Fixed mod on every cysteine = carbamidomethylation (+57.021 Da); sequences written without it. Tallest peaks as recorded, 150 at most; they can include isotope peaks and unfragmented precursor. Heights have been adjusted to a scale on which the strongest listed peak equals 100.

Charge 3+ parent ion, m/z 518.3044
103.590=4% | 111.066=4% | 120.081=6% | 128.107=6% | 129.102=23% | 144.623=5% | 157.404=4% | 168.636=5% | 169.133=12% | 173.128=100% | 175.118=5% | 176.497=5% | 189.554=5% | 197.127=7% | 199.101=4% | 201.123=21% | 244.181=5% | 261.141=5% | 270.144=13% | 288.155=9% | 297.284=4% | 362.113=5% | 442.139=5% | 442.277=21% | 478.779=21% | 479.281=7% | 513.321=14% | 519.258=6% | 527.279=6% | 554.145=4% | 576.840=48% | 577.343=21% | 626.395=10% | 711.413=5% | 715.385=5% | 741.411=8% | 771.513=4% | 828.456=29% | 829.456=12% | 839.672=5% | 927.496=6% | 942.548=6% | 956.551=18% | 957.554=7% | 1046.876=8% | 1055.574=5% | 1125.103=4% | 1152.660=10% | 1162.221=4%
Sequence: SISIPVKSDIAPVAR (99%)
Elemental formula: C69H121N19O21
Calculated mass: 1551.8984 Da
Cleavages seen: 9 of 14
Species: Homo sapiens
Stretches of unproven order: S1-I2, P5-V6, S8-D9, P12-A14
Peak labels:
169.133 int(PV-CO)
173.128 a2
175.118 y1
197.127 int(PV)
201.123 b2
270.144 b3-H2O
288.155 b3
442.277 y4
478.779 y9++
479.281 y9++ isotope
513.321 y5
527.279 int(PVKSD)
576.840 y11++
577.343 y11++ isotope
626.395 y6
828.456 y8
829.456 y8 isotope
956.551 y9
957.554 y9 isotope
1152.660 y11

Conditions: organism=Homo sapiens. Ion dissociation was performed by HCD.